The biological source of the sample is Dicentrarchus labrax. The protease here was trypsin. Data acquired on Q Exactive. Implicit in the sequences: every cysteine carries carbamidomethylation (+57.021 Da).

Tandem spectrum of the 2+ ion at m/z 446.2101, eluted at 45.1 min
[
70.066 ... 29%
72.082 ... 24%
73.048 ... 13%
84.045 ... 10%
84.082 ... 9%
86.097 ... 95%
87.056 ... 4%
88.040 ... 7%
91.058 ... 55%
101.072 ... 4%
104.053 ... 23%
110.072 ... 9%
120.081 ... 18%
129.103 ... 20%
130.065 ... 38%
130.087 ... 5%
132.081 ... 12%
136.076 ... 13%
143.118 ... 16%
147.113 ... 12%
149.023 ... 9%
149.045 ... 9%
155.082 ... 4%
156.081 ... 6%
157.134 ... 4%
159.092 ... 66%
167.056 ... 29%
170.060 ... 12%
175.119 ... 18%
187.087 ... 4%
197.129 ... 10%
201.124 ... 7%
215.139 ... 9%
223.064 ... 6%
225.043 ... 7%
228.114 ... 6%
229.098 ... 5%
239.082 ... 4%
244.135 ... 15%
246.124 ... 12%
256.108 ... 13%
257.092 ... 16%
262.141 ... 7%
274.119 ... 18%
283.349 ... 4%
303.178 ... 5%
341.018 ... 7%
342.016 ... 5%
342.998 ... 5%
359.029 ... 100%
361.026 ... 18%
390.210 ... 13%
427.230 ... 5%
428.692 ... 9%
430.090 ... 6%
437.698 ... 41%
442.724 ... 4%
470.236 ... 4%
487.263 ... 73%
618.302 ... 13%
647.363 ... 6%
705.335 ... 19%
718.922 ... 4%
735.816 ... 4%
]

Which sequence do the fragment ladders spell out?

Precursor at m/z 446.2101 and 2+, hence neutral mass 890.406 Da.

Start at 19.018 (water plus a proton) and follow the y series from the C-terminus:
y1 175.119: +156.101 = R
y 303.178: +128.059 = a gap (could be Q, or A + G, in either order)
y 390.210: +87.032 = S
y 487.263: +97.053 = P
y 618.302: +131.039 = M
y 705.335: +87.033 = S
Taking the last y ion from MH+ leaves 186.08 = W

Result: WSMPS<gap 128.059>R, incomplete where a mass is shown.

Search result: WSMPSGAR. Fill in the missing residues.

Gap 128.059 -> GA (128.059)
The peptide's calculated mass is 890.407 Da.

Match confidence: 0.99
Peak assignments: 175.12 (y1), 303.18 (y3), 390.21 (y4), 487.26 (y5), 244.14 (y5++), 618.30 (y6), 705.34 (y7), 274.12 (b2), 470.24 (y5-NH3), 256.11 (b2-H2O), 246.12 (a2), 437.70 (prec-NH3++), 70.07 (imm. P), 104.05 (imm. M), 159.09 (imm. W)